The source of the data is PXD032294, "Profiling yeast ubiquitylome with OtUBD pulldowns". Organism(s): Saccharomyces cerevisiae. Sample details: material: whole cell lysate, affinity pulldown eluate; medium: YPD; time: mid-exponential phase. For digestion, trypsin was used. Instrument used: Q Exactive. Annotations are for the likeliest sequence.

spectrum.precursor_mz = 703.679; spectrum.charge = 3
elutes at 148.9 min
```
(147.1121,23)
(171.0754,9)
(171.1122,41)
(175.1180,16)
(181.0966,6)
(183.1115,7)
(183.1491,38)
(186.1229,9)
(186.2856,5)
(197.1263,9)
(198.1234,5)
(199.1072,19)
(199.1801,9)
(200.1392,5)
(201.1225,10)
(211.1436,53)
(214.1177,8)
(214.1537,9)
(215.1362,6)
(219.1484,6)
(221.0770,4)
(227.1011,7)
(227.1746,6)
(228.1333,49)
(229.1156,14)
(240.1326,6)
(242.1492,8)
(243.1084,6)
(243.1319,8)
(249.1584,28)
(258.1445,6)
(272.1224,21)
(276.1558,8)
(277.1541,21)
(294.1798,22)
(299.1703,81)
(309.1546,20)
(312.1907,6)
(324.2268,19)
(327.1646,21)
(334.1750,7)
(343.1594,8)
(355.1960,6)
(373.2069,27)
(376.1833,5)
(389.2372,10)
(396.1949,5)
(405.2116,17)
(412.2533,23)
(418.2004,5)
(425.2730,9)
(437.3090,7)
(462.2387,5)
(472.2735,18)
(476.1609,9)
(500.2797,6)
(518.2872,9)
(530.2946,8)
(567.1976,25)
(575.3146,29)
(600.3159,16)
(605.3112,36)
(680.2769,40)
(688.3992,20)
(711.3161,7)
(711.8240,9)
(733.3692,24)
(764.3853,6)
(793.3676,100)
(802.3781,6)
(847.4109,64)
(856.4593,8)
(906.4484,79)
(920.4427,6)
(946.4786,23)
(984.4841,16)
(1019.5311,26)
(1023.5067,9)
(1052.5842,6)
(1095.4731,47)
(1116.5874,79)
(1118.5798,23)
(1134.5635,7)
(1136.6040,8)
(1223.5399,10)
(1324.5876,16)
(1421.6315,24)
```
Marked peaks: [(147.1121, "y1"), (171.1122, "b2"), (258.1445, "y2-H2O"), (276.1558, "y2"), (294.1798, "IPT-H2O internal"), (299.1703, "b3"), (309.1546, "PTQ-H2O internal"), (312.1907, "IPT internal"), (327.1646, "PTQ internal"), (389.2372, "y3"), (405.2116, "QIY internal"), (412.2533, "b4"), (476.1609, "PTQC(+45.99) internal"), (575.3146, "b5"), (605.3112, "y5"), (688.3992, "b6"), (711.3161, "y12 2+"), (711.8240, "y12 2+ iso1"), (733.3692, "y6"), (847.4109, "y7"), (946.4786, "y8"), (1095.4731, "y9"), (1223.5399, "y10"), (1324.5876, "y11"), (1421.6315, "y12")]
Top candidate: GIQIYIPTQC(+45.99)VNQSELEK (high, 90%)
Modified residues: methylthio (MMTS) blocking on C10 | Elemental formula: C91H149N23O30S2 | Monoisotopic mass: 2108.0282 Da | Bond coverage: 15 of 17 | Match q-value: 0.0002